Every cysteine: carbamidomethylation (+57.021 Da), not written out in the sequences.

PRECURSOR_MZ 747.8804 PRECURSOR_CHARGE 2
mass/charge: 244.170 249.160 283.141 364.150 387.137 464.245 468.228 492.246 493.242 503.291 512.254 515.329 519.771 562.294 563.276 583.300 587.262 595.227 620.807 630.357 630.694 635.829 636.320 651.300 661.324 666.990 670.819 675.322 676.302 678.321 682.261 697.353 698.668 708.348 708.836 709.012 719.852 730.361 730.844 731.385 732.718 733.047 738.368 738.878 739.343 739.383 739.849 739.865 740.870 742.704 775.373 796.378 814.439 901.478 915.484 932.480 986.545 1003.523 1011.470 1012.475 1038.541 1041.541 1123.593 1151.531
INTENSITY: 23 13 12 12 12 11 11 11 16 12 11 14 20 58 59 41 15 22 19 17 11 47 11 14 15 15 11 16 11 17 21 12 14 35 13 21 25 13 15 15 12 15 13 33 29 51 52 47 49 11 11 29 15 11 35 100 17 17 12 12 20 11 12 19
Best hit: KDTFAPANVSGYPK
Match probability: 90%
Alternatives: nothing close
Modified residues: none | Monoisotopic mass: 1493.7514 Da | Cleavages seen: 5 of 13 | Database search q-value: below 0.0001 | Order not shown by the fragments: K1-F4, P6-A7, N8-S10, G11-Y12, P13-K14
Assignments: y2+ at 244.170 | internal PAN at 283.141 | internal DTF at 364.150 | y4+ at 464.245 | b4+ at 492.246 | b5+ at 563.276 | y13-NH3++ at 675.322 | b7+ at 731.385 | parent-H2O++ at 738.878 | parent-NH3++ at 739.383 | y9+ at 932.480 | y10+ at 1003.523

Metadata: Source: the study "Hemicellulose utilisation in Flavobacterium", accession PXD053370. Organism of origin: Flavobacterium sp. F52. The sample: strain: DSM2064 (UW101); material: whole cells; medium: minimal A medium with glucose. Proteins were digested with trypsin. The data come from Orbitrap Fusion.